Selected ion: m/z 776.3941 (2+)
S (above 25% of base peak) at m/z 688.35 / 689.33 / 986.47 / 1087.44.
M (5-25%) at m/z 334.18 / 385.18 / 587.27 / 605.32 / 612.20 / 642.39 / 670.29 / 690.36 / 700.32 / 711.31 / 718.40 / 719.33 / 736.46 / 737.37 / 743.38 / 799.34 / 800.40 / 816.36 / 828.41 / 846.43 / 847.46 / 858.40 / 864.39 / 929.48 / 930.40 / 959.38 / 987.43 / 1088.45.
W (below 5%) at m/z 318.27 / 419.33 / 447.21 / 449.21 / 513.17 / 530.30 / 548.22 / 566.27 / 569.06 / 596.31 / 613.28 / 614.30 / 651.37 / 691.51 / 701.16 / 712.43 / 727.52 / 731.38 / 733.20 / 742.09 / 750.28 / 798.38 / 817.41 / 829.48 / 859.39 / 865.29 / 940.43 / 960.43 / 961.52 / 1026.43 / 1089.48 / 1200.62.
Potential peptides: {"SYTITGLQPGTDYK(+8.01)": "99%"}
Mods: a heavy SILAC label on K14
Theoretical neutral mass: 1550.7708 Da
Share of listed intensity explained: 71%
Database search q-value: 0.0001
Source protein: Fibronectin (FN1, P02751)
Residues: 1958-1971
Measured neutral mass: 1550.774 Da
Peaks accounted for: y2 (318.27), y6 (688.35), y7 (816.36), y8 (929.48), y9 (986.47), y10 (1087.44), y11 (1200.62), y12++ (651.37), b5 (566.27), b7 (736.46), b8 (864.39), y6-H2O (670.29), y7-H2O (798.38), y7-NH3 (799.34), y12-H2O++ (642.39), b3-H2O (334.18), b4-H2O (447.21), b5-H2O (548.22), b6-H2O (605.32), b7-H2O (718.40), b8-H2O (846.43), y6 13C (689.33), b7-H2O 13C (719.33), b7 13C (737.37), y7-NH3 13C (800.40), y7 13C (817.41), b8-H2O 13C (847.46), b8 13C (865.29), y9 13C (987.43), y10 13C (1088.45)

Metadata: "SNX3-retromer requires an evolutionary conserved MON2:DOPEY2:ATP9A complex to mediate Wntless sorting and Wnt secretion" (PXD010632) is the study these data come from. Taxon: Homo sapiens. The sample: strain: RPE-1; material: cell lysate; extract: GFP nanotrap immunoprecipitation; silac channels: GFP (light), GFP-SNX3 (medium), GFP-SNX12 (heavy). The sample was digested using trypsin. The mass spectrometer used was LTQ Orbitrap Velos, with CID as the fragmentation method. Fragment m/z values are accurate only to about 0.5.